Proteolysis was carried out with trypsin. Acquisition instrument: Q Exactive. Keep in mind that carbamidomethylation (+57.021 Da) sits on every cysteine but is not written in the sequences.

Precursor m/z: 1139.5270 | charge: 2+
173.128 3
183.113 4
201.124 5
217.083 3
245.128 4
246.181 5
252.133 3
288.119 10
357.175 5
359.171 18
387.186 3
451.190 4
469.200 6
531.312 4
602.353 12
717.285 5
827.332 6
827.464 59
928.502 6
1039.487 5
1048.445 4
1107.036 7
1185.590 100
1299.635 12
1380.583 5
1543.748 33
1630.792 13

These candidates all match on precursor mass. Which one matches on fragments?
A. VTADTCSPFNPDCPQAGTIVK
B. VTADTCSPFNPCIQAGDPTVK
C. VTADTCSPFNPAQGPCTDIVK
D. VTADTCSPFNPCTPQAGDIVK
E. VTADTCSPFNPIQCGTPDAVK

D, i.e. VTADTCSPFNPCTPQAGDIVK. Ion types: b and y; matched: 8 for A, 9 for B, 8 for C, 12 for D and 8 for E.

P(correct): 99%
Explained peaks: y2 (246.181) | y5 (531.312) | y6 (602.353) | y8 (827.464) | y9 (928.502) | y11 (1185.590) | y12 (1299.635) | y14 (1543.748) | y15 (1630.792) | y19++ (1039.487) | b2 (201.124) | b4 (387.186) | b2-H2O (183.113) | b7-H2O (717.285) | a2 (173.128) | int(DT) (217.083) | int(PF) (245.128) | int(TAD) (288.119) | int(AGDI) (357.175) | int(PFN) (359.171)